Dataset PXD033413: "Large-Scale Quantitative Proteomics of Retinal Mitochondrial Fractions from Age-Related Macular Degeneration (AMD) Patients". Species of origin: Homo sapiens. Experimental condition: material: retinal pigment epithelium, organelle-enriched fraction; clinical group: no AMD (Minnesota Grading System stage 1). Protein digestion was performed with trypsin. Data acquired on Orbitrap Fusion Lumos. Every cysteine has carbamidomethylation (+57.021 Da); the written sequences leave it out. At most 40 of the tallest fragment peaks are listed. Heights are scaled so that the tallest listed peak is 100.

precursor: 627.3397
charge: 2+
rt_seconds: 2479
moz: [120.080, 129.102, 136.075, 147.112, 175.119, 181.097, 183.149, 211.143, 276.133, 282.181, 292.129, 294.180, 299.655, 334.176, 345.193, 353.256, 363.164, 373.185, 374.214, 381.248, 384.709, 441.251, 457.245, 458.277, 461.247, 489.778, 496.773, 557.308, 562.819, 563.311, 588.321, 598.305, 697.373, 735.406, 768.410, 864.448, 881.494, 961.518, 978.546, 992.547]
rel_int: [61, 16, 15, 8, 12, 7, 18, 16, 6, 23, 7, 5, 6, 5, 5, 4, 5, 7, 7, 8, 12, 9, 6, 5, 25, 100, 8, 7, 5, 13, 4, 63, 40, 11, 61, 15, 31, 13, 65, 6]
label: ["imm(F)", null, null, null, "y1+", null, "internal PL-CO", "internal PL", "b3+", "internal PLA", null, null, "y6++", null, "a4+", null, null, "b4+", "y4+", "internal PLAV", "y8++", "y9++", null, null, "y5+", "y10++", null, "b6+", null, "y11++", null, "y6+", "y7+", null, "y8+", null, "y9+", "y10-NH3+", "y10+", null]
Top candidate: AGFPLAVHSGAAR (very high, 99%)
Formula: C56H88N18O15
Theoretical neutral mass: 1252.6677 Da
Mass error: -2.2 ppm
Matched intensity: 82%
Measured neutral mass: 1252.665 Da
Order taken from the database: A1-G2, G10-A12